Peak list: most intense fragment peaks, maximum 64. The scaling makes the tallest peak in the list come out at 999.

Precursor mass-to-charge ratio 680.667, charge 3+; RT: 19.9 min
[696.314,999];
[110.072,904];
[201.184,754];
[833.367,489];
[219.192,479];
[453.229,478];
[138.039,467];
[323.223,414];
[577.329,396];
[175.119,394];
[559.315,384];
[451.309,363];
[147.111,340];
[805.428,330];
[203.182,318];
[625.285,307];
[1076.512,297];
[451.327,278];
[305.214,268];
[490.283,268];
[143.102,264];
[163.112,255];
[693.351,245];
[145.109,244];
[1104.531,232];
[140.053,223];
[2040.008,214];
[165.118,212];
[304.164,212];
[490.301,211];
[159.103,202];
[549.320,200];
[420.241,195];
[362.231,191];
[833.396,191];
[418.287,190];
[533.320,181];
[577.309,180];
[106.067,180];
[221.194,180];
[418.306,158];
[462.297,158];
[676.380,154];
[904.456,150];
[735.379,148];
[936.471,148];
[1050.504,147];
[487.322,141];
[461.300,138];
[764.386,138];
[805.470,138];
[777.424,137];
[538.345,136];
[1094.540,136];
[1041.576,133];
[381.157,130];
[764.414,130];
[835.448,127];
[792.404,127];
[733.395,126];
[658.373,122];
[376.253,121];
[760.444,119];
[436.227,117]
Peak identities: y1+ at 175.12, y3+ at 453.23, y5+ at 625.29, y6+ at 696.31, y7+ at 833.37, y10+ at 1104.53, b1+ at 362.23, b2+ at 490.30, b3+ at 577.33, b4+ at 676.38, b5+ at 805.43, b6+ at 936.47, b8+ at 1094.54, b3-H2O+ at 559.32, b4-H2O+ at 658.37, a2+ at 462.30, a3+ at 549.32, parent+ at 2040.01, imm(H) at 110.07, intact tag at 305.21
Peptide matches:
- [iTRAQ8plex]-GQSVEMGTIHAGDFMR: very high
PTMs: an iTRAQ 8-plex tag on the N-terminus
Share of listed intensity explained: 41%
Cleavages seen: 12 of 15
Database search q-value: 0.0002
Stretches of unproven order: G7-T8, G12-D13, F14-M15

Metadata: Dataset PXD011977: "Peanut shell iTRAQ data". Organism: Arachis hypogaea. Sample conditions: run type: fraction series; material: shell; extract: high-pH reversed-phase peptide fraction; itraq channels: mixed treatment conditions. The peptides come from proteins digested with trypsin. Data were collected on TripleTOF 5600.